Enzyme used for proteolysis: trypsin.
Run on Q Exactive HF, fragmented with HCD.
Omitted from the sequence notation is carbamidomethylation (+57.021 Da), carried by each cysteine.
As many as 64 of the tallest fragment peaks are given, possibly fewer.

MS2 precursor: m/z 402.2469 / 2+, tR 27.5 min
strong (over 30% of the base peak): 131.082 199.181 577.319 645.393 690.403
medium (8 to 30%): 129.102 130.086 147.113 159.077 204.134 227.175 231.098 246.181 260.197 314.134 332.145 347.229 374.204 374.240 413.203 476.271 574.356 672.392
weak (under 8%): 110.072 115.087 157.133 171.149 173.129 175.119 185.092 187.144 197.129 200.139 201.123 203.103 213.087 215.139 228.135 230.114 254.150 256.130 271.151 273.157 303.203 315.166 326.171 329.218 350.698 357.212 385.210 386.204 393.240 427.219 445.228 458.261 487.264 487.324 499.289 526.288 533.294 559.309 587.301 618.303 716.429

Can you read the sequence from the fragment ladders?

The precursor's neutral mass is 802.479 Da, given m/z 402.2469 and charge 2+.

In the y series, reading runs from the C-terminus and begins at water plus a proton (19.018):
y1 147.113: +128.095 = K
y2 246.181: +99.068 = V
y3 347.229: +101.048 = T
y4 476.271: +129.042 = E
y5 577.319: +101.048 = T
y6 690.403: +113.084 = L/I
What remains between the final y ion and the whole peptide (MH+)? 113.08 = L/I

Peptide matched to the spectrum: LLTETVK, computed mass 802.480 Da. Telling L from I takes more than these masses.

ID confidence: 0.99
Peak annotations: 129.102 [y1-H2O], 130.086 [y1-NH3], 147.113 [y1], 173.129 [int. TV-CO], 187.144 [int. LT-CO], 197.129 [int. LT-H2O], 199.181 [a2], 201.123 [int. TV], 203.103 [int. TE-CO], 213.087 [int. TE-H2O], 215.139 [int. LT], 227.175 [b2], 231.098 [int. TE], 246.181 [y2], 314.134 [int. TET-H2O], 329.218 [y3-H2O], 332.145 [int. TET], 347.229 [y3], 393.240 [parent-H2O++], 445.228 [int. LTET], 458.261 [y4-H2O], 476.271 [y4], 559.309 [y5-H2O], 577.319 [y5], 672.392 [y6-H2O], 690.403 [y6]